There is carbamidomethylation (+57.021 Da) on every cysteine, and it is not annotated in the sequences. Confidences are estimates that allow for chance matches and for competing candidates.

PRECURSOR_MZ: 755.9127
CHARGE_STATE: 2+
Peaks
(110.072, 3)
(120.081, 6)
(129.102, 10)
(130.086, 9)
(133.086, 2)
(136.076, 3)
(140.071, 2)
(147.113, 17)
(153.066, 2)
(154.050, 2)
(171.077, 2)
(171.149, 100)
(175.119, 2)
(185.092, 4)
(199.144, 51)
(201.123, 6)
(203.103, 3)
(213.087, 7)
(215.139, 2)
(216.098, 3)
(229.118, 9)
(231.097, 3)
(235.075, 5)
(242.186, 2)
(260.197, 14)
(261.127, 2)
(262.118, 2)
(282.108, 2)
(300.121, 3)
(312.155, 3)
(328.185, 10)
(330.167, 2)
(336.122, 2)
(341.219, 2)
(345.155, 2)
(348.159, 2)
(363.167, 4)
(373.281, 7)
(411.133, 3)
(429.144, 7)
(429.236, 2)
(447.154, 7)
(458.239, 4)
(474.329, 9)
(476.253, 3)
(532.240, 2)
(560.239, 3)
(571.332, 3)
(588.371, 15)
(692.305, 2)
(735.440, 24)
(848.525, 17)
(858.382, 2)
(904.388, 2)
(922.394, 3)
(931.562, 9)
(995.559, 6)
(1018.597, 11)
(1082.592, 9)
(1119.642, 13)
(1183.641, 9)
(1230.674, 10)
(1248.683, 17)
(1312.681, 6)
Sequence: VVETSM(ox)LFNTLLK
Confidence in the match: confident
Could also be: none in contention
Mods: oxidation on M6; Calculated mass: 1509.8113 Da; Cleavages seen: 11 of 12; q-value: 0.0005; Order not fixed by the main ion series: none
Ions assigned:
mz,ion
147.113,y1
260.197,y2
373.281,y3
474.329,y4
588.371,y5
735.440,y6
848.525,y7
995.559,y8
1082.592,y9
1183.641,y10
1312.681,y11
199.144,b2
328.185,b3
429.236,b4
129.102,y1-H2O
130.086,y1-NH3
242.186,y2-H2O
931.562,y8-CH4SO
1018.597,y9-CH4SO
1119.642,y10-CH4SO
1248.683,y11-CH4SO
171.149,a2
201.123,VE-CO internal
203.103,ET-CO internal
213.087,ET-H2O internal
215.139,TL internal
216.098,NT internal
229.118,VE internal
231.097,ET internal
235.075,SM(ox) internal
261.127,M(ox)L internal
262.118,FN internal
312.155,VET-H2O internal
330.167,VET internal
336.122,TSM(ox) internal
345.155,FNT-H2O internal
348.159,SM(ox)L internal
363.167,FNT internal
476.253,LFNT internal
120.081,immonium F

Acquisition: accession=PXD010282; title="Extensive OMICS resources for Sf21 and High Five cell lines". Species listed for the study: Spodoptera frugiperda and Trichoplusia ni. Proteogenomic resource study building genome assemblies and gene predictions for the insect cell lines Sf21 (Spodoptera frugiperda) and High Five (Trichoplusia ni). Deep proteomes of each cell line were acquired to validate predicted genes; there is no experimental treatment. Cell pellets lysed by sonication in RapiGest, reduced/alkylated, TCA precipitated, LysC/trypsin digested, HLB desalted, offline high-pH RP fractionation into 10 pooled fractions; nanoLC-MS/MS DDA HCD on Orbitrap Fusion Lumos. The sample: strain: Sf21; material: cells; extract: tryptic peptides, high pH reversed-phase prefractionated; method: MaxQuant Andromeda peak list, HCD FTMS. Peptides were produced with trypsin as the protease. Peaks come from MaxQuant's processed lists, in which most multiply charged fragments are given as 1+.